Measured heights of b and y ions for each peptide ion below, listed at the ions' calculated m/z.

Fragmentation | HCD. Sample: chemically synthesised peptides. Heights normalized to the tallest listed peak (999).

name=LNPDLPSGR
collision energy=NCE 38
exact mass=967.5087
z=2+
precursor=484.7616
         m/z    rel. int.          Ion
--------------------------------------
     175.119          999           y1
     228.134          184           b2
     232.140           40           y2
     319.172           64           y3
     325.187           46           b3
     371.198          142         y7^2
     416.225          835           y4
     529.309          843           y5
     644.336          343           y6
     741.389          554           y7
END

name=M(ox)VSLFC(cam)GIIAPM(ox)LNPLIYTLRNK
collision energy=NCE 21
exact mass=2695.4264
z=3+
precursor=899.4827
         m/z    rel. int.          Ion
--------------------------------------
     247.111          634           b2
     334.143          221           b3
     447.227          198           b4
     559.340          138         y9^2
     594.296          307           b5
     754.326          164           b6
     794.452          119           y6
     794.948          864        y13^2
     830.466          608        y14^2
     887.008          999        y15^2
     924.432          204           b8
     972.061          679        y17^2
    1037.516          142           b9
    1052.076          966        y18^2
    1108.553          117          b10
    1125.610          795        y19^2
    1182.153          307        y20^2
    1225.669          855        y21^2
END

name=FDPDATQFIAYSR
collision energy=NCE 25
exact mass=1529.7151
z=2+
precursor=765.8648
         m/z    rel. int.          Ion
--------------------------------------
     175.119           15           y1
     262.151           31           y2
     263.103           48           b2
     425.214           41           y3
     475.182            6           b4
     496.251          100           y4
     546.219           42           b5
     609.336           78           y5
     634.817          999        y11^2
     647.267           24           b6
     692.331           34        y12^2
     756.404          139           y6
     775.326           21           b7
     884.462          103           y7
     922.394           28           b8
     985.510          117           y8
    1035.478           23           b9
    1056.547           75           y9
    1106.515           17          b10
    1171.574           55          y10
    1268.627           99          y11
    1269.579          108          b11
    1383.654           16          y12
END

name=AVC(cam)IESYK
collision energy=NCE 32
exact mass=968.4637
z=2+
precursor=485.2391
         m/z    rel. int.          Ion
--------------------------------------
     147.113          233           y1
     171.113          237           b2
     310.176           73           y2
     331.143           65           b3
     397.208          210           y3
     400.186          148         y6^2
     449.721           47         y7^2
     526.251          279           y4
     639.335          279           y5
     799.365          999           y6
     898.434           46           y7
END

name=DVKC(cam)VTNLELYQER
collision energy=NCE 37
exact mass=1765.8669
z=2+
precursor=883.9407
         m/z    rel. int.          Ion
--------------------------------------
     175.119          729           y1
     215.103           91           b2
     304.162          176           y2
     343.198          111           b3
     432.220          223           y3
     503.228          616           b4
     595.283          372           y4
     602.297           94           b5
     703.344           31           b6
     708.367          622           y5
     776.893           60        y12^2
     837.410          512           y6
     950.494          388           y7
    1064.537          394           y8
    1165.585          999           y9
    1264.653          497          y10
    1424.684          239          y11
END

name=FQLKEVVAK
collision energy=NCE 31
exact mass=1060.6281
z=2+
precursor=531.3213
         m/z    rel. int.          Ion
--------------------------------------
     147.113          754           y1
     218.150          353           y2
     276.134          897           b2
     317.218          132           y3
     389.218          152           b3
     393.758           42         y7^2
     416.287           74           y4
     457.787          224         y8^2
     517.313           64           b4
     545.329          171           y5
     646.356           68           b5
     673.424          335           y6
     786.508          999           y7
     844.493          181           b7
     915.530          159           b8
END

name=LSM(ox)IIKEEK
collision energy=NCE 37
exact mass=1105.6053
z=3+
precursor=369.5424
         m/z    rel. int.          Ion
--------------------------------------
     147.113          744           y1
     201.123           59           b2
     276.155          599           y2
     323.692           54         y5^2
     348.159          473           b3
     380.234           67         y6^2
     405.198          797           y3
     453.752           42         y7^2
     461.243           62           b4
     497.268           50         y8^2
     533.293          999           y4
     646.377          910           y5
     759.461          523           y6
END

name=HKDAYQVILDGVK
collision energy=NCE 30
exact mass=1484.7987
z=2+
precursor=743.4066
         m/z    rel. int.          Ion
--------------------------------------
     147.113          460           y1
     246.181           82           y2
     266.161          801           b2
     303.203          729           y3
     381.188          194           b3
     418.230          247           y4
     421.711          102         b7^2
     452.225          141           b4
     478.253           36         b8^2
     531.314          299           y5
     592.309           90        b10^2
     615.289          136           b5
     620.820           92        b11^2
     644.398          230           y6
     670.354          149        b12^2
     674.877          612        y12^2
     842.416          190           b7
     871.525          117           y8
     955.500          159           b8
    1034.588          175           y9
    1068.584           87           b9
    1105.625          244          y10
    1183.611          217          b10
    1220.652          999          y11
    1240.632           92          b11
    1339.700          106          b12
    1348.747          189          y12
END

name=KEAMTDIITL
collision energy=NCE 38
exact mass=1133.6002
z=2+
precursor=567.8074
         m/z    rel. int.          Ion
--------------------------------------
     132.102          615           y1
     233.150          999           y2
     258.145           83           b2
     329.182          106           b3
     460.222           87           b4
     561.270           65           b5
     676.297          793           b6
     789.381          719           b7
     902.465          135           b8
END